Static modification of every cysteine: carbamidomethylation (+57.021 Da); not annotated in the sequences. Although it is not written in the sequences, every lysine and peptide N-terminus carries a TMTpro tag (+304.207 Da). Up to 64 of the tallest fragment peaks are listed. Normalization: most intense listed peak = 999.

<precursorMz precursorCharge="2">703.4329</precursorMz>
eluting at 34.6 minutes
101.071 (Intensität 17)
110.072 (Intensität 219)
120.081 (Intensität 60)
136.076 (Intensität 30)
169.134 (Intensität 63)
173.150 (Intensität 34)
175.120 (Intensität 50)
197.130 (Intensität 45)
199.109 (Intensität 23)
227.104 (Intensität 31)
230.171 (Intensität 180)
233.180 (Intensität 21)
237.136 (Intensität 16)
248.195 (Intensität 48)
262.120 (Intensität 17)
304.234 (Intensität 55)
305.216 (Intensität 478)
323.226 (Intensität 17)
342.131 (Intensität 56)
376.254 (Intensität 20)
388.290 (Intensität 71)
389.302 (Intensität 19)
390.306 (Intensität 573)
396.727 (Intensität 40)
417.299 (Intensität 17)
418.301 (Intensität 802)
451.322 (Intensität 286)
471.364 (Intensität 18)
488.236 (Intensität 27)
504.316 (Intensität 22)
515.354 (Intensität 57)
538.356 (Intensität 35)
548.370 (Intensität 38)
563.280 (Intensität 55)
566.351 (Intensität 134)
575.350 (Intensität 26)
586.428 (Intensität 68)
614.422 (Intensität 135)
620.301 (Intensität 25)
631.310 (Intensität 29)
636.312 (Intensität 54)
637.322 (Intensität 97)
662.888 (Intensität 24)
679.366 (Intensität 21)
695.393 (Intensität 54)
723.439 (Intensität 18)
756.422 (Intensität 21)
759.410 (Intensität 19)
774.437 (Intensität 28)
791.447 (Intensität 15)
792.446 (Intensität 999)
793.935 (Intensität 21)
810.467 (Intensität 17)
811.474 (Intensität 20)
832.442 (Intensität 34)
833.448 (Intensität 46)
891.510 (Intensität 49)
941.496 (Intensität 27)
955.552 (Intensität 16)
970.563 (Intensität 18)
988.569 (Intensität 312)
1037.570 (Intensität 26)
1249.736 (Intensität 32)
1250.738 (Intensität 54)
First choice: IPVPEDK
How sure: 0.99
Modifications: only the fixed ones
Formula: C52[13C]14H110N10[15N]4O18
Calculated monoisotopic mass: 1404.8474 Da
Mass error: +2.8 ppm
Explained intensity: 71%
Organism: Mus musculus
Order not shown by the fragments: none
Fragment matches: 451.322 y1, 566.351 y2, 695.393 y3, 792.446 y4, 396.727 y4^2+, 891.510 y5, 988.569 y6, 418.301 b1, 515.354 b2, 614.422 b3, 955.552 b6, 774.437 y4-18, 970.563 y6-18, 390.306 a1, 586.428 a3, 169.134 int PV-28, 197.130 int PV, 199.109 int PE-28, 227.104 int PE, 342.131 int PED, 305.216 intact tag

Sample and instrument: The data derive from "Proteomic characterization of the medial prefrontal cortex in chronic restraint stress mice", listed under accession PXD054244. Taxon: Mus musculus. Sample details: material: medial prefrontal cortex. Protein cleavage by trypsin. Spectra were acquired on Orbitrap Fusion Lumos.